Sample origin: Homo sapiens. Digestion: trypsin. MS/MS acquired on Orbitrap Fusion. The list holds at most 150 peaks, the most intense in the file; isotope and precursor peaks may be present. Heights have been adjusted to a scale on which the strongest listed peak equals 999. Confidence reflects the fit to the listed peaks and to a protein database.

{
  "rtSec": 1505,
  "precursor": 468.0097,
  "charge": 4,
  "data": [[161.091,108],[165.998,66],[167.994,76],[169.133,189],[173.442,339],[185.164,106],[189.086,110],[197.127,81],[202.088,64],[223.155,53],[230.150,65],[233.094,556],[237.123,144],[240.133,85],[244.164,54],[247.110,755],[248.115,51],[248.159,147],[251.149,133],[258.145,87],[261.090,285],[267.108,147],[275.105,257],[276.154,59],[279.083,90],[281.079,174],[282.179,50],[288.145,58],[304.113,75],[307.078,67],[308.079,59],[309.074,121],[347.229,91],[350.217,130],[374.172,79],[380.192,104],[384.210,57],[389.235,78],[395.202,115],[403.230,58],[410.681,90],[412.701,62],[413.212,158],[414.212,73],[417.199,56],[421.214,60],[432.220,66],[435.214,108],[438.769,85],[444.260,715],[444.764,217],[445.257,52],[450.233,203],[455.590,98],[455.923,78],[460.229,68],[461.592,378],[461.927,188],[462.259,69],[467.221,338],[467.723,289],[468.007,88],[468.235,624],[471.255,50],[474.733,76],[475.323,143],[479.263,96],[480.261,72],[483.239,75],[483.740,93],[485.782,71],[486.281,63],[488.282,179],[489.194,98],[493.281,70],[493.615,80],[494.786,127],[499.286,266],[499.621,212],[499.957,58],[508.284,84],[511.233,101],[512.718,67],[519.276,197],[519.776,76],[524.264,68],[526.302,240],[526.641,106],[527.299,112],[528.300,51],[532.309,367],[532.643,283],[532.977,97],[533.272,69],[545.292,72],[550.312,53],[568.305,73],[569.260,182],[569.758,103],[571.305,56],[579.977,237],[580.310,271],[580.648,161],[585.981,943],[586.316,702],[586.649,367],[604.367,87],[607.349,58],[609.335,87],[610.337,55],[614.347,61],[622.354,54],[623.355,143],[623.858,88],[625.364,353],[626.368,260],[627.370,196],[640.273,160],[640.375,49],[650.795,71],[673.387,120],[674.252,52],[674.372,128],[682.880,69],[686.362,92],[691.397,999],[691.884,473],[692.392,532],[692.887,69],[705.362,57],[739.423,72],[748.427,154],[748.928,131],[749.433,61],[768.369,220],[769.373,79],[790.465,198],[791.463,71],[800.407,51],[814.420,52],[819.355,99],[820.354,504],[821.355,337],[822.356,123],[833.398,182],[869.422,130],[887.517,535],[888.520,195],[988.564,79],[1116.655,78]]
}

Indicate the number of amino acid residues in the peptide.
It has 16 residues.

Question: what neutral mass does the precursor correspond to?
(m/z − 1.00728) × 4 = 1868.010 Da.

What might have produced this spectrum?
LC(cm)VLHEKTPVSEKVTK
Certainty: 99%

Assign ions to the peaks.
y6 691.397, y15+++ 585.981, a2 247.110, y8++ 444.260, y15+++ isotope 586.316, internal-C(cm)V-CO 233.094, y8 887.517, y12++ isotope 692.392, y12++ 691.884, y12+++ 461.592, y15+++ 2nd isotope 586.649, y14+++ 532.309, internal-C(cm)V 261.090, y14+++ isotope 532.643, y13+++ 499.286, b2 275.105, y8++ isotope 444.764, y13+++ isotope 499.621, y7 790.465, y8 isotope 888.520, internal-PV-CO 169.133, y12+++ isotope 461.927, y13++ 748.427, internal-HE 267.108, y2 248.159, y4 475.323, y11++ 623.355, internal-LH 251.149, y13++ isotope 748.928, internal-VLH 350.217, y6-NH3 674.372, y9++ 494.786, y6-H2O 673.387, internal-HEK 395.202, internal-LHE 380.192, internal-C(cm)VLH 511.233, y14+++ 2nd isotope 532.977, internal-VLHE 479.263, y3 347.229, precursor++++ 468.007, y11++ isotope 623.858, y5 604.367, internal-EK 258.145, internal-EK-H2O 240.133, internal-LHEK 508.284, internal-PV 197.127, y9 988.564, b3 374.172, y10 1116.655, b8-NH3++ 483.239, y13-H2O++ 739.423, y7 isotope 791.463, y9-H2O++ 485.782, y12-H2O++ 682.880, y12++ 2nd isotope 692.887, y12+++ 2nd isotope 462.259, b7-H2O++ 432.220, y2-H2O 230.150, y9-H2O++ isotope 486.281, y13++ 2nd isotope 749.433, y11-H2O++ 614.347, y13+++ 2nd isotope 499.957, internal-LH-CO 223.155, a2 isotope 248.115

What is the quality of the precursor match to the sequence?
Expected m/z 468.0092; deviation +1.0 ppm.

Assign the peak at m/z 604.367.
m/z 604.367 is due to y5, that is, the last 5 residues (EKVTK), charge 1+.

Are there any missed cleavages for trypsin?
The missed-cleavage count is 2, with no cut after K7 and K13.